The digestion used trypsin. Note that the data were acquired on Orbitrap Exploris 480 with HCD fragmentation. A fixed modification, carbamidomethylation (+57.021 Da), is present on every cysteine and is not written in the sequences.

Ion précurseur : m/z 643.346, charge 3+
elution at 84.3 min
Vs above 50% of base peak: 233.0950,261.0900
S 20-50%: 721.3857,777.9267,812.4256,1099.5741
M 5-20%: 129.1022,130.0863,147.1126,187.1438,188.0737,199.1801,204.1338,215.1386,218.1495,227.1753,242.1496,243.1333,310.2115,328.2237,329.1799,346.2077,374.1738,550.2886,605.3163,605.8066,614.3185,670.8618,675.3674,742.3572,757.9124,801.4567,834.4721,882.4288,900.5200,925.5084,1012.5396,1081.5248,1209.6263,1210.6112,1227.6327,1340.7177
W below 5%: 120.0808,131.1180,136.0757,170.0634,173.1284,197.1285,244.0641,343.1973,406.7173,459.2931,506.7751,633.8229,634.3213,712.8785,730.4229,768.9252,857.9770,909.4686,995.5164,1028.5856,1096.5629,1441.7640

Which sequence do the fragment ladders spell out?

The precursor m/z of 643.346 at charge 3+ translates to a neutral mass of 1927.016 Da.

y series (read from the C-terminus; start 19.018, water plus a proton):
y1 147.1126: +128.0948 = K
y2 218.1495: +71.0369 = A
y3 346.2077: +128.0582 = Q
y4 459.2931: +113.0854 = L/I
y6 675.3674: +216.0743 = a gap that fits D + T, or E + S (order open)
y7 812.4256: +137.0582 = H
y8 925.5084: +113.0828 = L/I
y9 1012.5396: +87.0312 = S
y10 1099.5741: +87.0345 = S
y11 1227.6327: +128.0586 = Q
y12 1340.7177: +113.0850 = L/I
y13 1441.7640: +101.0463 = T
From the end of the y ladder to the whole peptide (MH+): 486.26 = a stretch that the mass alone does not identify

The b ions, taken from the N-terminus, build up from a proton (1.007):
b2 261.0900: +260.0827 = a gap that fits E + M (order open)
b3 374.1738: +113.0838 = L/I

Joining the ladders at b 374.1738 and y 1441.7640: 113.09 = L/I

These steps get as far as (260.0827 Da)LLTLQSSLH(216.0743 Da)LQAK, leaving the gaps open. Each L may be isoleucine.

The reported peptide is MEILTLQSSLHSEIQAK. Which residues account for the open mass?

260.0827 Da is ME, whose residues add up to 260.083.
216.0743 Da is SE, whose residues add up to 216.075.
The whole peptide comes to 1927.008 Da, against 1927.016 measured.

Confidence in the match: almost certain, 99%
Fragment assignments:
129.1022,y1-H2O
130.0863,y1-NH3
147.1126,y1
187.1438,internal LT-CO
197.1285,internal LT-H2O
199.1801,internal IL-CO
215.1386,internal LT
218.1495,y2
227.1753,internal IL
233.0950,a2
242.1496,internal LQ
243.1333,internal EI
261.0900,b2
310.2115,internal ILT-H2O
328.2237,internal ILT
329.1799,y3-NH3
343.1973,internal TLQ
346.2077,y3
374.1738,b3
406.7173,y7++
459.2931,y4
506.7751,y9++
550.2886,y10++
605.3163,y11-H2O++
605.8066,y11-NH3++
614.3185,y11++
670.8618,y12++
675.3674,y6
712.8785,y13-NH3++
721.3857,y13++
768.9252,y14-H2O++
777.9267,y14++
812.4256,y7
834.4721,y15++
925.5084,y8
995.5164,y9-NH3
1012.5396,y9
1099.5741,y10
1209.6263,y11-H2O
1210.6112,y11-NH3
1227.6327,y11
1340.7177,y12
1441.7640,y13